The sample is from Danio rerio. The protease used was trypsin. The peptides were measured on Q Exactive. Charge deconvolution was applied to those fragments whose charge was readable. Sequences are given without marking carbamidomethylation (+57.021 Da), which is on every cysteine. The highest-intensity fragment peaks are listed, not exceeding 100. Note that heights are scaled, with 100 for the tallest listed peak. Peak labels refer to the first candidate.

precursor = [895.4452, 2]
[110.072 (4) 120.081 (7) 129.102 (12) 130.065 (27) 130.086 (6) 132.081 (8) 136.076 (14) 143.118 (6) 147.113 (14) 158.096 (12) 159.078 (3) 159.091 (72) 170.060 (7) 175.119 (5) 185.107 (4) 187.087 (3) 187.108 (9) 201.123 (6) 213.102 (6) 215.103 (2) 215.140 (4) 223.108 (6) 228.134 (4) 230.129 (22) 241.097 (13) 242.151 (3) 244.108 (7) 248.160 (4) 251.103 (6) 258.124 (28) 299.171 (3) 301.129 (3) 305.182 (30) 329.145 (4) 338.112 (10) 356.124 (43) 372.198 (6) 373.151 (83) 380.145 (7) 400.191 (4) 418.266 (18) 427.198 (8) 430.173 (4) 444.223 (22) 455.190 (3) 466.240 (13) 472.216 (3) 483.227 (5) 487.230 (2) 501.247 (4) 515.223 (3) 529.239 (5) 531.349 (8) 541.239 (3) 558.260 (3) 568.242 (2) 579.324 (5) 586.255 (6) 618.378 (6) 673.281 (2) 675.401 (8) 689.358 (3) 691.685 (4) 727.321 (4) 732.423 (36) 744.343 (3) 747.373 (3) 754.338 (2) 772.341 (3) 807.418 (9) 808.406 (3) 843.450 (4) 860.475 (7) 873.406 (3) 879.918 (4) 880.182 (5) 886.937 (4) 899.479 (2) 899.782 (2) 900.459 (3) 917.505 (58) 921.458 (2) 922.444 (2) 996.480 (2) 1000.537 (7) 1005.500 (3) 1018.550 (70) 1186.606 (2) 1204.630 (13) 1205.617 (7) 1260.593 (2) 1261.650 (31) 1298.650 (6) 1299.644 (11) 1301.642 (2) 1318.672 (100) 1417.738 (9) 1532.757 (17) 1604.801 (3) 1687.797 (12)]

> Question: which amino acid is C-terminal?
Lysine, written K.

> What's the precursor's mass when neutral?
Applying (m/z − 1.00728) × 2 yields 1788.876 Da.

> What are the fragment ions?
147.113 y1 +K
248.160 y2 +T
305.182 y3 +G
418.266 y4 +L
531.349 y5 +L
618.378 y6 +S
675.401 y7 +G
732.423 y8 +G
860.475 y9 +Q
917.505 y10 +G
1018.550 y11 +T
1204.630 y12 +W
1261.650 y13 +G
1318.672 y14 +G
1417.738 y15 +V
1532.757 y16 +D
258.124 b2 +WA
373.151 b3 +D
472.216 b4 +V
529.239 b5 +G
586.255 b6 +G
772.341 b7 +W
129.102 y1-H2O
130.086 y1-NH3
843.450 y9-NH3
1000.537 y11-H2O
1186.606 y12-H2O
1301.642 y14-NH3
568.242 b6-H2O
754.338 b7-H2O
230.129 a2
444.223 a4
501.247 a5
744.343 a7
886.937 precursor-NH3 2+
187.108 internal DV-CO
201.123 internal SL
215.103 internal DV
244.108 internal GW
301.129 internal GGW
329.145 internal DVGG
159.091 immonium W

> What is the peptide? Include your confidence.
WADVGGWTGQGGSLLGTK
Estimated confidence: 99%

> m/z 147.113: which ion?
m/z: 147.113 | Ion: y1 | Description: the last residue (K), charge 1+

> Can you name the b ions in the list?
b2, b3, b4, b5, b6 and b7.